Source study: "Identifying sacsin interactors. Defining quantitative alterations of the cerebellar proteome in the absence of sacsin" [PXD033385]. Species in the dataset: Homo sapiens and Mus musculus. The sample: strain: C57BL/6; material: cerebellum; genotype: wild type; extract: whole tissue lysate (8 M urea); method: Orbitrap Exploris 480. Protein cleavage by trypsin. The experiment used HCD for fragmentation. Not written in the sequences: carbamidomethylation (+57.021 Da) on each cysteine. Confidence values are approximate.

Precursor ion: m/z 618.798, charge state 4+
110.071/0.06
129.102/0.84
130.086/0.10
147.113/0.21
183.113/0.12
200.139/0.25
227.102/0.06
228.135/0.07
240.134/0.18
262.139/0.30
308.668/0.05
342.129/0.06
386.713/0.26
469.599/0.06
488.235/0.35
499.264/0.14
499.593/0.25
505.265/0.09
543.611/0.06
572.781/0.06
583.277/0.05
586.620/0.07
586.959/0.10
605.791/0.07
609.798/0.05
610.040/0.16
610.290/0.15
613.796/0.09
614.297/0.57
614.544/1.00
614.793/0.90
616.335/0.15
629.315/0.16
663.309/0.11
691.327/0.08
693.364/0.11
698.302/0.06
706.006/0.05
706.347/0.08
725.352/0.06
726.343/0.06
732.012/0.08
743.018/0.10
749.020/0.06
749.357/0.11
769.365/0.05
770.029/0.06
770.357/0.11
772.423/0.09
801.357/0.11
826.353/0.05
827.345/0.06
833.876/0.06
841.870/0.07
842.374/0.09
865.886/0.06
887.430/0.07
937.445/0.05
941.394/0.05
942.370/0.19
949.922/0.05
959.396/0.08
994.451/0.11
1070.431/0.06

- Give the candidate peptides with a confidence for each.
  QVEKN(+0.98)DEDQKIEQDGVKPEDK
Probability: 95%

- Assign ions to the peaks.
  614.544 prec-NH3++++; 614.793 prec-NH3++++ 13C; 129.102 y1-H2O+; 614.297 prec-H2O++++; 488.235 y4+; 262.139 y2+; 386.713 y7++; 200.139 a2+; 147.113 y1+; 942.370 b8-NH3+; 629.315 y11++; 616.335 y5+; 994.451 y17++; 663.309 y17+++; 749.357 y19+++ 13C; 693.364 y12++; 130.086 y1-NH3+; 586.959 y15+++ 13C; 772.423 y7+; 842.374 b14-NH3++; 505.265 y13+++; 959.396 b8+; 706.347 y18+++ 13C; 228.135 b2+; 586.620 y15+++; 841.870 b14-H2O++; 887.430 y8+; 342.129 int(PED); 543.611 y14+++; 698.302 b6-NH3+; 749.020 y19+++; 827.345 b7-NH3+; 227.102 int(PE); 572.781 y10++; 1070.431 b9-NH3+; 826.353 b7-H2O+; 706.006 y18+++; 941.394 b8-H2O+; 583.277 b5-NH3+; 308.668 y5++

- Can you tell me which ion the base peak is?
  Assignment for m/z 614.544: prec-NH3++++, i.e. the whole peptide after loss of ammonia.

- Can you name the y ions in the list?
  y1, y2, y4, y5, y7, y8, y10, y11, y12, y13, y14, y15, y17, y18 and y19.

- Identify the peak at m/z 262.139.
  The ion y2+ accounts for m/z 262.139: the last 2 residues (DK), charge 1+.